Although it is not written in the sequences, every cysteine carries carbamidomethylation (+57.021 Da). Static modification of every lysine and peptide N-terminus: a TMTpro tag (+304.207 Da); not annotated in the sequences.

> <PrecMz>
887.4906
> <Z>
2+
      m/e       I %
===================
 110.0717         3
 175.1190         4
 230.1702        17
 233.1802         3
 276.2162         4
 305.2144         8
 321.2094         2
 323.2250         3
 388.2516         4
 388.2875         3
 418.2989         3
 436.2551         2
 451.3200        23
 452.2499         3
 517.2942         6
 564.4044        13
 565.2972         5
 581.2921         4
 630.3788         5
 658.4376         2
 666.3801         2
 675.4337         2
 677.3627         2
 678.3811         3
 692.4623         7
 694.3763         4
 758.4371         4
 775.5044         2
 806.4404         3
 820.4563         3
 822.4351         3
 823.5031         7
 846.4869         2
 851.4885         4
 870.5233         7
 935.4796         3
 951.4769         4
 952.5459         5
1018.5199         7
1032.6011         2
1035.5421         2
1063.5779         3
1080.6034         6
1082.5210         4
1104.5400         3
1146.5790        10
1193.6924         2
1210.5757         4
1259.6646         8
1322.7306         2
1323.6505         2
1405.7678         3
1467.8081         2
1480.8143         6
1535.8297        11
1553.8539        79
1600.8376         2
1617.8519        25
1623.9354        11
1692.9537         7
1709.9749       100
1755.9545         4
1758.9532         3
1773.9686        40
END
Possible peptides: {"M[+15.9949]EIQEMQLK": 0.50, "M[+15.9949]ELQEMQLK": 0.45}
Neutral mass: 1772.967 Da
Peak annotations under the best match: cleaved tag at 305.2144, y1 at 451.3200, b1 at 452.2499, b2-CH4SO at 517.2942, y2 at 564.4044, b2 at 581.2921, b3-CH4SO at 630.3788, a3 at 666.3801, y3-NH3 at 675.4337, y3 at 692.4623, b3 at 694.3763, b4-CH4SO at 758.4371, b4 at 822.4351, y4 at 823.5031, b5 at 951.4769, y5 at 952.5459, b6-CH4SO at 1018.5199, y6-NH3 at 1063.5779, y6 at 1080.6034, b6 at 1082.5210, b7-CH4SO at 1146.5790, y7 at 1193.6924, b7 at 1210.5757, b8-CH4SO at 1259.6646, y8 at 1322.7306, b8 at 1323.6505, parent at 1773.9686

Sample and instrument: Species sampled: Python bivittatus. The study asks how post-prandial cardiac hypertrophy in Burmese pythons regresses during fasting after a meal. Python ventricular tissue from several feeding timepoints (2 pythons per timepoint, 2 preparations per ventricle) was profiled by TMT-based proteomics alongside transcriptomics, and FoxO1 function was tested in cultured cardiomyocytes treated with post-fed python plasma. Experimental condition: material: heart ventricle tissue; mixed: pooled feeding timepoints (TMT multiplex). Protease used: trypsin. MS instrument: Q Exactive HF-X. The peak lists were processed by MaxQuant, which moves fragments of known charge to their 1+ m/z.